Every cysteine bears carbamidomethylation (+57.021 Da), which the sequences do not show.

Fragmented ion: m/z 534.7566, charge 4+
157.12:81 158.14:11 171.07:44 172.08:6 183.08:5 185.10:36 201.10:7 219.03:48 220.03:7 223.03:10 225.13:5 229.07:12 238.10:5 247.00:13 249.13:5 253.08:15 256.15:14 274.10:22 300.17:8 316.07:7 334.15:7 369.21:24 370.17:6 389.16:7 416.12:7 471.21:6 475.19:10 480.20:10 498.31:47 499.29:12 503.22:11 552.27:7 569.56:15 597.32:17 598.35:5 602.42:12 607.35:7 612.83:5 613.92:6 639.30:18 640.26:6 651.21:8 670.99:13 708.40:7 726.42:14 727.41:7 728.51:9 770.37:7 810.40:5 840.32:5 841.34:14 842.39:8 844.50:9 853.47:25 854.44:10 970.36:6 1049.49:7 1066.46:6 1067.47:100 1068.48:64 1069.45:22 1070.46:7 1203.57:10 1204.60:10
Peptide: ALDMSYDHK[+8.0142]PEDEVELAR[+10.0083] (prob. 0.99)
Modified residues: a heavy SILAC label on K9 and a heavy SILAC label on R18; Molecular formula: C78[13C]12H140N18[15N]6O33S; Calculated mass: 2134.9960 Da; Share of listed intensity explained: 62%; Organism: Homo sapiens; Observed mass: 2134.997 Da
Marked peaks:
  1067.47 y9
  157.12 a2
  1068.48 y9 iso1
  498.31 y4
  185.10 y1 or b2
  853.47 y14(2+)
  369.21 y3
  639.30 b11-18(2+)
  597.32 y5
  569.56 y14(3+)
  726.42 y6
  256.15 y2
  841.34 y7
  670.99 y11(2+)
  602.42 y10(2+)
  499.29 y4 iso1
  1203.57 y10
  1204.60 y10 iso1
  844.50 y14-18(2+)
  728.51 y12(2+)
  300.17 b3
  842.39 y7 iso1
  1049.49 y9-18
  727.41 y6 iso1
  708.40 y6-18
  770.37 b13(2+)
  370.17 y3 iso1
  970.36 y8
  598.35 y5 iso1
  238.10 y2-18

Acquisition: Organism: Homo sapiens. Analysis was carried out on Orbitrap Fusion. MS2 resolution: low (0.5 m/z tolerance).